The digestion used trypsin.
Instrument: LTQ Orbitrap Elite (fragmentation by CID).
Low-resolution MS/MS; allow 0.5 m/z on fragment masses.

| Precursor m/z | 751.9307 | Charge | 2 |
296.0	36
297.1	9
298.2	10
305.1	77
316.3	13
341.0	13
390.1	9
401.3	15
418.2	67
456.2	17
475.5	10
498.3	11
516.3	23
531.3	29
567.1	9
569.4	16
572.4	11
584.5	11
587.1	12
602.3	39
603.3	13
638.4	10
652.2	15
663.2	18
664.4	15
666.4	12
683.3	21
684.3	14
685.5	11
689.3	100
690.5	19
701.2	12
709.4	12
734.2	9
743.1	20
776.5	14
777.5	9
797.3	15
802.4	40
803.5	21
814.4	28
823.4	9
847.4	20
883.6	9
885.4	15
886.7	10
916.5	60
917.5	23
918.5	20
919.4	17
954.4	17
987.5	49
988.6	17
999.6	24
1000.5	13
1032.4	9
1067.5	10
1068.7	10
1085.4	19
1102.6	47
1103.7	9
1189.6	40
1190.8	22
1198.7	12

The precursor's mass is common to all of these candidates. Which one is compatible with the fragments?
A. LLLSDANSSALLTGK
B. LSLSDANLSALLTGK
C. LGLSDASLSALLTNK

The answer is B, LSLSDANLSALLTGK. For the b and y ions, the match counts are 10 for A, 18 for B and 3 for C.

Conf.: very strong, 99%
Fragment annotation:
y3: 305.1
y4: 418.2
y5: 531.3
y6: 602.3
y7: 689.3
y8: 802.4
y9: 916.5
y10: 987.5
y11: 1102.6
y12: 1189.6
b5: 516.3
b6: 587.1
b7: 701.2
b8: 814.4
b11: 1085.4
b12: 1198.7
b3-H2O: 296.0
b7-H2O: 683.3
b8-NH3: 797.3
b10-H2O: 954.4
b11-H2O: 1067.5
y6 M+1: 603.3
y7 M+1: 690.5
y8 M+1: 803.5
y9 M+1: 917.5
y10 M+1: 988.6
y11 M+1: 1103.7
y12 M+1: 1190.8